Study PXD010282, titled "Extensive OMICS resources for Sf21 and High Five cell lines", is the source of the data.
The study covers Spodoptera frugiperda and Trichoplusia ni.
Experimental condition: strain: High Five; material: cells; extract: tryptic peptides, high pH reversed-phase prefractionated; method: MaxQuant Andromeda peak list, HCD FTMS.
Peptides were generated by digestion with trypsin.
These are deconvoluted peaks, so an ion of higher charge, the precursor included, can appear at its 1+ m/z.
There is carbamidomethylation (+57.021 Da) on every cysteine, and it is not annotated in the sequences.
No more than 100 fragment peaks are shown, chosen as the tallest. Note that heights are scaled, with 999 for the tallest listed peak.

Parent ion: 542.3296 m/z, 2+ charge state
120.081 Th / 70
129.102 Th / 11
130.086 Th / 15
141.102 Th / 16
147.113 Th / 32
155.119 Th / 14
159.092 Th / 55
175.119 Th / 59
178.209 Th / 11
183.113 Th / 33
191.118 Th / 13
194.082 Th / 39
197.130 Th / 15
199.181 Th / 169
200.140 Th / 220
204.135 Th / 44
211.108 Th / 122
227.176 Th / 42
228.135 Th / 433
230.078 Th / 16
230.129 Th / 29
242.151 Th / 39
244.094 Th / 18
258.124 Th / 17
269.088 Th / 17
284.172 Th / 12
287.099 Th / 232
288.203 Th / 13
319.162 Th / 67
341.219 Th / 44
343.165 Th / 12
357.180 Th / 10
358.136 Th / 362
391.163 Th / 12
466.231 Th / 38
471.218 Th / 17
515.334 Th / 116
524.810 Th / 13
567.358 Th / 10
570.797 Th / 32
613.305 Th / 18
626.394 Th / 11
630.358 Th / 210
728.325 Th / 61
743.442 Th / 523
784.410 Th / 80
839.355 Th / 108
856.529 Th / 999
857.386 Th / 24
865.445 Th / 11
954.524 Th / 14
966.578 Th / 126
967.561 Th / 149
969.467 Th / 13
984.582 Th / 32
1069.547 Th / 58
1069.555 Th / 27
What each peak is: y1 175.12; int II-CO 199.18; a2 200.14; b2-NH3 211.11; int II 227.18; b2 228.14; int DN 230.08; int QI 242.15; y2 288.20; b3 341.22; y4 515.33; y5 630.36; y6 743.44; y7 856.53; y8-H2O 966.58; y8-NH3 967.56; y8 984.58
Call: VQIIDNLLR
Estimated probability: 0.99
Monoisotopic mass: 1082.6448 Da
Precursor mass error: -0.1 ppm
Cleavages seen: 7 of 8
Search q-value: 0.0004
Protein: Uncharacterized protein LOC113492901 isoform X1 (LOC113492901, A0A7E5VDS4)
Precursor neutral mass: 1082.645 Da